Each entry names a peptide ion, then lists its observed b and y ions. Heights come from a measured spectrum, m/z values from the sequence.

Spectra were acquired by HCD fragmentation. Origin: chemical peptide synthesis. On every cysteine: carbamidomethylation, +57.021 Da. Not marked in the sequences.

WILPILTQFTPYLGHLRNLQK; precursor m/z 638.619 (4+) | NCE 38
147.113	21	y1
300.171	44	b2
413.255	13	b3
446.926	10	y11+++
483.286	12	y8++
510.307	17	b4
539.828	14	y9++
621.359	19	y10++
623.392	30	b5
658.399	8	y5
669.886	100	y11++
720.410	32	y12++
736.476	9	b6
771.484	14	y6
793.944	21	y13++
908.497	20	y15++
965.564	52	y8
965.582	52	b8
1078.648	22	y9
1241.711	12	y10
1338.764	27	y11

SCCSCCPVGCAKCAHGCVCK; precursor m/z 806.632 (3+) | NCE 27
248.070	39	b2
307.143	17	y2
408.101	15	b3
704.291	47	y12++
753.825	16	y13++
802.352	79	y14++
882.367	39	y15++
962.382	31	y16++
991.391	17	y8
1005.898	83	y17++
1085.914	100	y18++
1119.486	12	y9

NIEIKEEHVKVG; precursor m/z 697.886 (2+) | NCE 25
228.134	19	b2
303.203	29	y3
357.177	21	b3
402.271	7	y4
470.261	7	b4
497.254	9	b8++
539.330	7	y5
546.788	16	b9++
584.322	23	y10++
610.835	82	b10++
640.864	9	y11++
660.370	100	b11++
668.373	9	y6
727.398	4	b6
797.415	8	y7
856.441	6	b7
925.510	21	y8
993.500	14	b8
1038.594	14	y9
1092.568	35	b9
1167.637	22	y10

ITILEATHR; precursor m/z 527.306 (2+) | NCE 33
175.119	22	y1
215.139	40	b2
307.156	1	y5++
312.178	5	y2
328.223	7	b3
363.698	12	y6++
413.226	10	y3
420.240	13	y7++
440.250	1	b8++
441.307	1	b4
470.764	13	y8++
484.263	36	y4
613.305	79	y5
726.389	100	y6
839.473	64	y7
879.493	1	b8
940.521	30	y8

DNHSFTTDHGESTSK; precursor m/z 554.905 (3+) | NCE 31
147.113	38	y1
230.077	14	b2
234.145	23	y2
335.193	5	y3
367.136	35	b3
373.177	67	y7++
422.225	12	y4
430.691	14	y8++
454.168	17	b4
481.215	14	y9++
528.213	13	b9++
531.739	27	y10++
551.267	15	y5
556.723	7	b10++
601.237	6	b5
605.273	29	y11++
608.289	79	y6
621.245	13	b11++
648.789	100	y12++
664.761	7	b12++
702.284	9	b6
715.284	8	b13++
717.318	29	y13++
745.348	23	y7
803.332	7	b7
860.374	19	y8
918.359	21	b8
961.422	7	y9
1062.470	7	y10

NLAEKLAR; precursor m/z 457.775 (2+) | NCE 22
175.119	5	y1
228.134	37	b2
246.156	6	y2
299.171	13	b3
344.211	28	y6++
359.240	10	y3
400.753	22	y7++
428.214	6	b4
487.335	18	y4
556.309	1	b5
616.378	35	y5
669.393	3	b6
687.415	100	y6
740.430	3	b7
800.499	1	y7

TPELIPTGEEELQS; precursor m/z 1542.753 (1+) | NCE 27
199.108	2	b2
328.150	3	b3
441.234	20	b4
554.318	21	b5
651.371	1	b6
752.419	2	b7
809.440	2	b8
938.483	4	b9
989.442	100	y9
1067.526	4	b10
1102.526	7	y10
1196.568	8	b11
1215.610	1	y11
1309.652	8	b12
1437.711	7	b13

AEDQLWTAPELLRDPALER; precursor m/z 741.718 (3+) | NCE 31
175.119	14	y1
201.087	21	b2
304.162	1	y2
316.114	9	b3
428.735	1	y7++
444.173	12	b4
488.283	2	y4
541.819	4	y9++
557.257	9	b5
585.336	52	y5
654.867	19	y11++
690.386	26	y12++
740.910	67	y13++
743.336	2	b6
833.949	100	y14++
890.491	27	y15++
954.521	5	y16++
960.497	1	b17++
1012.034	10	y17++

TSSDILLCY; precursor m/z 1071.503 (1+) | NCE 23
342.112	18	y2
391.146	8	b4
455.196	20	y3
504.230	28	b5
568.280	29	y4
617.314	89	b6
681.364	4	y5
730.398	100	b7
796.391	2	y6
883.423	4	y7
890.429	45	b8
970.455	1	y8

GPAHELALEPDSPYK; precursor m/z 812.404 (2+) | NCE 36
147.113	24	y1
155.081	13	b2
226.119	4	b3
310.176	28	y2
363.178	28	b4
407.229	78	y3
459.738	1	b9++
492.220	40	b5
494.261	75	y4
605.304	24	b6
609.288	6	y5
609.293	6	b12++
631.319	3	y11++
676.341	32	b7
699.849	8	y12++
706.341	100	y6
735.367	1	y13++
789.425	22	b8
835.383	14	y7
918.468	32	b9
948.467	16	y8
1019.504	26	y9
1130.548	3	b11
1132.589	24	y10
1217.580	6	b12
1261.631	16	y11
1398.690	3	y12
1469.727	3	y13

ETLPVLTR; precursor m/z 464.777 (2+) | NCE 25
175.119	2	y1
231.098	10	b2
276.167	8	y2
293.190	92	y5++
344.182	2	b3
349.732	14	y6++
389.251	17	y3
488.319	8	y4
540.303	1	b5
585.372	100	y5
698.456	11	y6
799.504	1	y7

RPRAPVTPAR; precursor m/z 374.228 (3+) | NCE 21
172.108	8	y3++
175.119	40	y1
205.635	18	b3++
222.632	6	y4++
241.153	28	b4++
320.692	8	y6++
339.214	9	b6++
343.209	41	y3
389.738	28	b7++
434.262	4	y8++
444.257	41	y4
473.783	100	b9++
482.788	88	y9++
543.325	8	y5
640.378	36	y6
711.415	8	y7

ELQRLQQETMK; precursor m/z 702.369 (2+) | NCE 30
147.113	89	y1
243.134	6	b2
278.153	87	y2
379.201	62	y3
448.751	9	b7++
508.244	20	y4
513.272	27	b8++
527.294	18	b4
563.796	48	b9++
581.306	17	y9++
629.316	3	b10++
636.302	28	y5
637.848	54	y10++
640.378	21	b5
764.361	17	y6
768.436	57	b6
877.445	20	y7
896.495	34	b7
1025.537	100	b8
1033.546	5	y8
1126.585	97	b9
1161.604	10	y9
1257.626	83	b10
1274.688	4	y10

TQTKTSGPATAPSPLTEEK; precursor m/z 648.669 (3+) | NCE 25
147.113	2	y1
230.114	3	b2
276.155	2	y2
331.161	1	b3
358.695	4	y6++
401.209	3	b8++
405.198	2	y3
436.727	5	b9++
450.737	52	y8++
459.256	2	b4
486.256	7	y9++
487.251	16	b10++
506.246	2	y4
522.770	4	b11++
560.304	1	b5
571.296	1	b12++
647.336	2	b6
704.357	9	b7
716.383	18	y6
801.410	1	b8
803.415	7	y7
807.423	1	y16++
857.947	2	y17++
872.447	8	b9
900.467	100	y8
971.504	6	y9
973.495	7	b10
1044.532	13	b11
1072.552	3	y10